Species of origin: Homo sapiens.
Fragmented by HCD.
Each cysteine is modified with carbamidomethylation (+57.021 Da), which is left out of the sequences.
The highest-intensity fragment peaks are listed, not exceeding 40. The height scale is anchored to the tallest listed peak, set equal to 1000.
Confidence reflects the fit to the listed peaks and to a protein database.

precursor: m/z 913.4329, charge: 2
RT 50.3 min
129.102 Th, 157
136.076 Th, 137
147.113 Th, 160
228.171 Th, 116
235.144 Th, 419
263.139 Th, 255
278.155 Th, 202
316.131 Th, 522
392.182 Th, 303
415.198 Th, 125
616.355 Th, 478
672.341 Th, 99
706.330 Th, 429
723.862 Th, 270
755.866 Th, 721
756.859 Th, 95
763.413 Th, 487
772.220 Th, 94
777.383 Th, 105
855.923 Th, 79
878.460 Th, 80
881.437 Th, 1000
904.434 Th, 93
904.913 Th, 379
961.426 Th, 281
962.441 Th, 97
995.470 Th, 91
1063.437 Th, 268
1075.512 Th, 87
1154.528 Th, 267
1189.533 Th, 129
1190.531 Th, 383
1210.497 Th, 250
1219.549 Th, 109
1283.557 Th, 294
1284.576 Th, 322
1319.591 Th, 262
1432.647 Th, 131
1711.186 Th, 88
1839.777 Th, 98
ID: WEVKEEM[Oxidation]DFPQLMK (prob. 99%)
Modified residues: oxidation on M7 | Elemental formula: C82H124N18O25S2 | Theoretical neutral mass: 1824.8426 Da | Intensity explained: 51% | Organism: Homo sapiens | Measured neutral mass: 1824.851 Da | Order not fixed by the main ion series: W1-E2, E6-M7, P10-L12
Peak identities: 755.866 = y(12)++; 316.131 = b(2); 763.413 = y(6); 616.355 = y(5); 706.330 = y(11)++; 904.913 = precursor-NH3++; 1283.557 = y(10); 1063.437 = b(8); 1154.528 = y(9); 1210.497 = b(9); 278.155 = y(2); 147.113 = y(1); 129.102 = y(1)-H2O; 415.198 = b(3); 228.171 = int(VK); 672.341 = b(5); 904.434 = precursor-H2O++; 878.460 = y(7)